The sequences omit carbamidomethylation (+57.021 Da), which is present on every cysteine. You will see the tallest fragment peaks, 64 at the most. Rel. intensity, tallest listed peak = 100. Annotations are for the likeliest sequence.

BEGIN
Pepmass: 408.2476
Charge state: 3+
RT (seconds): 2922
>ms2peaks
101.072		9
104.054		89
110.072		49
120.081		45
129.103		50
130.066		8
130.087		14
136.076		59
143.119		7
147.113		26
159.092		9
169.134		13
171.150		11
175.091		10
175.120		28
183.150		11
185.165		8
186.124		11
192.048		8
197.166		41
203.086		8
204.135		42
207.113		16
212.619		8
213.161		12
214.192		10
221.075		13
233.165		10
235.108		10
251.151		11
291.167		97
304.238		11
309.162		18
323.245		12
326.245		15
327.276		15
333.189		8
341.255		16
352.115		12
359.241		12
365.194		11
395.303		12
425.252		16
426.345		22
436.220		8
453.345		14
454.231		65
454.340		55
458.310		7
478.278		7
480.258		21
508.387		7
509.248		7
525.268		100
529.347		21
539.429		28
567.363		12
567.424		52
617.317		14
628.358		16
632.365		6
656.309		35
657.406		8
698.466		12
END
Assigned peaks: 147.113 [y1] | 204.135 [y2] | 291.167 [y3] | 454.231 [y4] | 525.268 [y5] | 656.309 [y6] | 341.255 [b3] | 454.340 [b4] | 567.424 [b5] | 698.466 [b6] | 129.103 [y1-H2O] | 130.087 [y1-NH3] | 186.124 [y2-H2O] | 436.220 [y4-H2O] | 323.245 [b3-H2O] | 214.192 [a2] | 426.345 [a4] | 539.429 [a5] | 175.091 [int. MA-CO] | 185.165 [int. IV-CO] | 203.086 [int. MA] | 207.113 [int. AY-CO] | 213.161 [int. IV] | 235.108 [int. AY] | 326.245 [int. IVL] | 104.054 [M immonium] | 136.076 [Y immonium]
Call: KIVLLMAYSGK
Est. probability: 99%
Modifications: none; Elemental formula: C57H99N13O14S; Calculated mass: 1221.7155 Da; Explained intensity: 62%; Precursor neutral mass: 1221.721 Da

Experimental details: The biological source of the sample is Homo sapiens. Recorded for this sample: strain: HEK293; material: cells; fraction: 14. For digestion, trypsin was used. Fragmentation by HCD.